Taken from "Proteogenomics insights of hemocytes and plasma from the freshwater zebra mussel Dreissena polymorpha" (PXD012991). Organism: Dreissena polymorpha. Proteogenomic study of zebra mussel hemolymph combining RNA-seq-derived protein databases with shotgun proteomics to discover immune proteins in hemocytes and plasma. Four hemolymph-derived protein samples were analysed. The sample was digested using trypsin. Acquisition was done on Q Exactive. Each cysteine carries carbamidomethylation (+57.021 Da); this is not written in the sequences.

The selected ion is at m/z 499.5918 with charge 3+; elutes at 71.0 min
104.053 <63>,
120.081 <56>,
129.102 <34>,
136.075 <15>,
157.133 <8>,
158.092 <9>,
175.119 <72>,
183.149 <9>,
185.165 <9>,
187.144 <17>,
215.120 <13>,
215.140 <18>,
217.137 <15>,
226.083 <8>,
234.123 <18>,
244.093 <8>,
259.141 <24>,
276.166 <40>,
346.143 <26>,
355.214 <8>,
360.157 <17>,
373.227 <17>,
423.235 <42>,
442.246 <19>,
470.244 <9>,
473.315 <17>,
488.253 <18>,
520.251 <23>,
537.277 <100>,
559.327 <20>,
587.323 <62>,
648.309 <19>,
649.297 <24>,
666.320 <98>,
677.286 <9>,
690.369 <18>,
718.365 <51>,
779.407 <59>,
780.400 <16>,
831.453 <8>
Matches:
#1 KLMDVMLENFTR 0.99
Mods: none
Theoretical neutral mass: 1495.7527 Da
Error: +0.6 ppm
Intensity explained: 81%
Bond coverage: 9 of 11
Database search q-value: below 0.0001
Protein: Phosphotransferase (DPMN_066707, A0A9D3YXX0)
Taxon: Dreissena polymorpha
Order not shown by the fragments: K1-M3
Annotated peaks:
* 537.28 = y4
* 666.32 = y5
* 175.12 = y1
* 104.05 = imm(M)
* 587.32 = b5
* 779.41 = y6
* 120.08 = imm(F)
* 718.37 = b6
* 423.24 = y3
* 276.17 = y2
* 346.14 = int. MDV
* 259.14 = y2-NH3
* 649.30 = y5-NH3
* 520.25 = y4-NH3
* 559.33 = a5
* 648.31 = y5-H2O
* 690.37 = a6
* 488.25 = b4
* 360.16 = int. LMD
* 373.23 = b3
* 158.09 = y1-NH3
* 470.24 = b4-H2O
* 226.08 = int. EN-H2O
* 244.09 = int. EN
* 831.45 = b7
* 355.21 = b3-H2O